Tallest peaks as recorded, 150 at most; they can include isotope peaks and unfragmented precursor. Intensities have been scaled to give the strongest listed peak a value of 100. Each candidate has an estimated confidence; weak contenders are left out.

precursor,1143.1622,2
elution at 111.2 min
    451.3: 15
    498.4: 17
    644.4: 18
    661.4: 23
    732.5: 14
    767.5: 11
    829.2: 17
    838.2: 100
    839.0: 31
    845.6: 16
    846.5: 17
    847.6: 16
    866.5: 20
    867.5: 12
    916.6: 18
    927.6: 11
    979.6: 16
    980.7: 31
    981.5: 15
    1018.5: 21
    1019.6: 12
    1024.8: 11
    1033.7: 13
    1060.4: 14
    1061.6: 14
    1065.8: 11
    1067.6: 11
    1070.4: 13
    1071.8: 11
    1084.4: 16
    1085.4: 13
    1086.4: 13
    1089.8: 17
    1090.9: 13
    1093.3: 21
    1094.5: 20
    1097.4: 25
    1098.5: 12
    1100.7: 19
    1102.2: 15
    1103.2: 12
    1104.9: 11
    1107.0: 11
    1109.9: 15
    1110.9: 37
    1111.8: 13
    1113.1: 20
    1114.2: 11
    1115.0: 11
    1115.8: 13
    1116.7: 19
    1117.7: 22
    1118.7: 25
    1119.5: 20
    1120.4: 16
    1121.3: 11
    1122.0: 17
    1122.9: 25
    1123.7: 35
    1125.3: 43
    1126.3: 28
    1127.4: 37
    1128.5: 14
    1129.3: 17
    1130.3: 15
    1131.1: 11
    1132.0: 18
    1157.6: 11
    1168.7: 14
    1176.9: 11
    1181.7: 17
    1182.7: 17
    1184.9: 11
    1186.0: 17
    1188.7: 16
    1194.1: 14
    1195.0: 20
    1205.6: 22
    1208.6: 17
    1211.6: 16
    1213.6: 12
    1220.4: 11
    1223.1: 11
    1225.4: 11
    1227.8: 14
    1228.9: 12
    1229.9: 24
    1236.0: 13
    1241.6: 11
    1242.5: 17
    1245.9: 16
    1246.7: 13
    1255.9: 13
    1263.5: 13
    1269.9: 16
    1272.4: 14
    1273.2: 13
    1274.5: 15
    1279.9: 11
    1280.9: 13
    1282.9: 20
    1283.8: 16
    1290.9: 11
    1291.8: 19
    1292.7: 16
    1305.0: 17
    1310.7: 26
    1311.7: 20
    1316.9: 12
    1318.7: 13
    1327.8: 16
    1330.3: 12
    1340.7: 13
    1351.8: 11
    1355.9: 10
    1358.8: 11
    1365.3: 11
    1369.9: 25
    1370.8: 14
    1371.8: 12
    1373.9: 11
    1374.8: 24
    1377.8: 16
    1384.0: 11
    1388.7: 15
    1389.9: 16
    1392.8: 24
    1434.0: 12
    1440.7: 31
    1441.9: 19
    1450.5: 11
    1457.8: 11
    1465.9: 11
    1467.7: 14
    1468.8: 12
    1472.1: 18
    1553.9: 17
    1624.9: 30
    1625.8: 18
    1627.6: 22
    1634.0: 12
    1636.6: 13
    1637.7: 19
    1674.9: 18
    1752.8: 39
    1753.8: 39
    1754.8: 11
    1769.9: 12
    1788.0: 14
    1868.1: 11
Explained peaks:
- 498.4: y4
- 644.4: b3-17
- 661.4: b3
- 732.5: b4
- 845.6: b5
- 916.6: b6
- 927.6: y8
- 1100.7: b8-17
- 1117.7: b8
- 1168.7: y11
- 1188.7: b9
- 1282.9: y12
- 1283.8: y12 isotope
- 1340.7: b11-18
- 1358.8: b11
- 1369.9: y13
- 1370.8: y13 isotope
- 1440.7: y14
- 1553.9: y15
- 1624.9: y16
- 1625.8: y16 isotope
- 1674.9: b14
- 1769.9: b15-18
- 1788.0: b15
- 1868.1: y18
Best hit: [TMTpro]-LQDALASNAGLTQSIPILR, probability 0.99
Modifications: a TMTpro tag on the N-terminus; Theoretical neutral mass: 2284.3075 Da; Precursor error: +1.0 ppm; Intensity explained: 17%; Bond coverage: 11 of 18; Protein match: Protein PRRC2B (PRRC2B, Q5JSZ5); Measured neutral mass: 2284.310 Da; Order taken from the database: Q2-D3, G10-L11, T12-S14, P16-R19

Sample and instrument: The sample comes from Homo sapiens. Proteolysis: trypsin. Spectra from Orbitrap Fusion Lumos, fragmentation method CID. Fragment m/z values are accurate only to about 0.5.